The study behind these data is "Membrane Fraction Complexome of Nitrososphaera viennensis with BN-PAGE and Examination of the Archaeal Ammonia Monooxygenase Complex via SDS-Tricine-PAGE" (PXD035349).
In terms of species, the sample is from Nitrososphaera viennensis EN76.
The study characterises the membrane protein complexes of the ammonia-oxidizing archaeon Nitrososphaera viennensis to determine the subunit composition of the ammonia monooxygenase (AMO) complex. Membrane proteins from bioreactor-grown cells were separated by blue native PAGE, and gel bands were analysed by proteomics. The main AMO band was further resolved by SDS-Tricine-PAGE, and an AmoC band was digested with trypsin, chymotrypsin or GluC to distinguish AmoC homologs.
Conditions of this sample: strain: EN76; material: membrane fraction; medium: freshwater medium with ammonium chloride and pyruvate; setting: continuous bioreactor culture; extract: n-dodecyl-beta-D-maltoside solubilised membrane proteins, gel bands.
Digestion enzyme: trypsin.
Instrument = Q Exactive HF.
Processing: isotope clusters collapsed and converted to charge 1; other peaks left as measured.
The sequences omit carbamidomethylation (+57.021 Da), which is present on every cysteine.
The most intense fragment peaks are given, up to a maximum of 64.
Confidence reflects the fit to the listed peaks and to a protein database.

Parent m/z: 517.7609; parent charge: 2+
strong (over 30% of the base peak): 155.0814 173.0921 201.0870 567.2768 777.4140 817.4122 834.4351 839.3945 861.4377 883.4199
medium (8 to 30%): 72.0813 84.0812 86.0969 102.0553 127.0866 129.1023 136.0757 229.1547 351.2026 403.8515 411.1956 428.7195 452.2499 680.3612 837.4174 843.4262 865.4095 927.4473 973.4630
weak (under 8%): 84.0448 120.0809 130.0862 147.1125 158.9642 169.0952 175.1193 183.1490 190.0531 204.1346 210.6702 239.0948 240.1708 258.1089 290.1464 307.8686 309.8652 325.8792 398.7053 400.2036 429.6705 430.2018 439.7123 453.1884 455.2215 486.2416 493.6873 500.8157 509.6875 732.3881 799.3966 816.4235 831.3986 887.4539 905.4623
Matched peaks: E-H2O immonium 84.0448, K-NH3 immonium 84.0812, L/I immonium 86.0969, E immonium 102.0553, F immonium 120.0809, internal GP-CO 127.0866, y1-H2O 129.1023, y1-NH3 130.0862, y1 147.1125, internal GP 155.0814, a2 173.0921, b2 201.0870, b3 258.1089, y3 351.2026, y4 452.2499, y5 567.2768, y6 680.3612, y7 777.4140, y8-H2O 816.4235, y8-NH3 817.4122, y8 834.4351
Best candidate: AEGPIDTGFK
Confidence in the match: confident
Mods: none; Calculated mass: 1033.5080 Da; Intensity explained: 51%; Bonds covered: 7 of 9; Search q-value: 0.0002; Source protein: Putative ferredoxin (NVIE_000890, A0A060HFW9); Position in protein: 119-128; Protein's organism: Nitrososphaera viennensis; Measured neutral mass: 1033.507 Da; Order not shown by the fragments: A1-E2, G8-F9